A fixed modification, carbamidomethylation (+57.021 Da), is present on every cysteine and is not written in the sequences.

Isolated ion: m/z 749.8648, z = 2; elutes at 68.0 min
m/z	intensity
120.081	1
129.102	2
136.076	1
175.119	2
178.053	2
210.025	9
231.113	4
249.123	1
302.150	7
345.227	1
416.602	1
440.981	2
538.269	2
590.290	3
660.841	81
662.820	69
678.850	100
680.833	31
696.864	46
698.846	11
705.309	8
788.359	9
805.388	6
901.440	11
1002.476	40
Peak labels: 175.119 y1, 590.290 y5, 705.309 y6, 249.123 b2, 901.440 y8-CH4SO, 231.113 b2-H2O, 302.150 b3-H2O, 120.081 Imm-F
Assignment: FTAITLM(ox)DQETGR - 0.90
Formula: C63H103N17O23S
Theoretical neutral mass: 1497.7133 Da
Precursor mass error: +1.1 ppm
Share of listed intensity explained: 8%
Cleavages seen: 4 of 12
Taxon: Chlamydomonas reinhardtii
Precursor neutral mass: 1497.715 Da
Order not fixed by the main ion series: F1-T2, A3-M7, Q9-G12

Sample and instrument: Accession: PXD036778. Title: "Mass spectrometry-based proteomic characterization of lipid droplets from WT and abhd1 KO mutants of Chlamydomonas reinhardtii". Sampled organism(s): Chlamydomonas reinhardtii. Sample details: material: isolated lipid droplets; treatment: nitrogen starvation; genotype: wild type. Enzyme used for proteolysis: trypsin. The data come from Q Exactive HF.